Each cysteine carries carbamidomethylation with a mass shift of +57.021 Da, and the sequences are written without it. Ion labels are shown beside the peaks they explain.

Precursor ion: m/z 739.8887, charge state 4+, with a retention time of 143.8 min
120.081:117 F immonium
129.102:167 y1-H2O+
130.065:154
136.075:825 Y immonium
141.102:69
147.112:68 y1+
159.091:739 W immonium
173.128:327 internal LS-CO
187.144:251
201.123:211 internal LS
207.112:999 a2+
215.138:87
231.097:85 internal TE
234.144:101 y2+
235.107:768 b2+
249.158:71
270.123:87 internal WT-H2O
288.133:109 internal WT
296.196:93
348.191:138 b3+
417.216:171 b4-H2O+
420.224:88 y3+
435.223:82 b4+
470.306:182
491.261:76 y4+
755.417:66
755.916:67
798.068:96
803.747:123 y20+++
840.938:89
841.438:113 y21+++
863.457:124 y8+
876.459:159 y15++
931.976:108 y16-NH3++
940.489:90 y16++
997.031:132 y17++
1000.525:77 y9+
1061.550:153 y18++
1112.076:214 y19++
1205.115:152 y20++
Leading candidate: AYLSIWTELQAYIKEFHTTGLAWSK - confident, 99%
PTMs: none
Precursor error: +2.9 ppm
Backbone bonds with an ion: 15 of 24
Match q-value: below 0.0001
Precursor neutral mass: 2955.526 Da
Residues whose order the peaks leave open: A1-Y2, A11-F16, T18-L21

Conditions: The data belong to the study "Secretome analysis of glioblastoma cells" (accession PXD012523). The biological source of the sample is Homo sapiens. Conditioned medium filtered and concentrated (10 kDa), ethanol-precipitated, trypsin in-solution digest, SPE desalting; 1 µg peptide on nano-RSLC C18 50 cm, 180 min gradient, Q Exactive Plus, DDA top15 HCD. Sample details: strain: LN308 glioblastoma cell line; material: conditioned medium (secretome); medium: serum-free DMEM; extract: ethanol-precipitated proteins, tryptic digest. The digestion used trypsin. Method used for fragmentation: HCD.